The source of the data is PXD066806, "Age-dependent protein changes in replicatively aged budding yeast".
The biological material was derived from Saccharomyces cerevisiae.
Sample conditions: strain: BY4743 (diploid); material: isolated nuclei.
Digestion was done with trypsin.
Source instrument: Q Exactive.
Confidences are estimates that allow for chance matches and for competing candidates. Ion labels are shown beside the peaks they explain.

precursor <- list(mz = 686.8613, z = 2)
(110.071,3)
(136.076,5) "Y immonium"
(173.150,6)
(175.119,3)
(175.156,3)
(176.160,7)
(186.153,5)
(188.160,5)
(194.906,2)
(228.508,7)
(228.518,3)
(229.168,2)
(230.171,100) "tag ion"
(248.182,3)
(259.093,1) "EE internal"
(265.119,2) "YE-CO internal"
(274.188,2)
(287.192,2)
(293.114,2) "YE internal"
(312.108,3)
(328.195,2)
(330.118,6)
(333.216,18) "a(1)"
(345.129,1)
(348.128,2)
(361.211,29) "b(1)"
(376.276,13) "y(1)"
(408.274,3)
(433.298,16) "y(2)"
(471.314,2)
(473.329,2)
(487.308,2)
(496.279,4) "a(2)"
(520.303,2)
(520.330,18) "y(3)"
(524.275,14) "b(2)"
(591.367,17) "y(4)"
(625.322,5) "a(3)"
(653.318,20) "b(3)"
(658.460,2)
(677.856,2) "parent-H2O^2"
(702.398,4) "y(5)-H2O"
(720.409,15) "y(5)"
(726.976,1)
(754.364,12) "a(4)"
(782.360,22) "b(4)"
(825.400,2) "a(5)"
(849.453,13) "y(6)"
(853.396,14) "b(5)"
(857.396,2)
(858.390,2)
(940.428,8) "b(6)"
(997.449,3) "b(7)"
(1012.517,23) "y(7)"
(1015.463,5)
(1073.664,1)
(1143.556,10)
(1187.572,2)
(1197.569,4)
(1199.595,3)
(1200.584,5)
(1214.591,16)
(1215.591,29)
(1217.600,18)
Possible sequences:
#1 [TMT6plex]-MYEEASGK[TMT6plex] | 99%
Modified residues: a TMT 6/10/11-plex tag on the N-terminus and a TMT 6/10/11-plex tag on K8 | Chemical formula: C54[13C]8H99N11[15N]2O19S | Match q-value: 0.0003 | Source protein: 26S proteasome regulatory subunit RPN2 (RPN2, P32565) | Location: 787-794 | Protein's organism: Saccharomyces cerevisiae | Order not fixed by the main ion series: none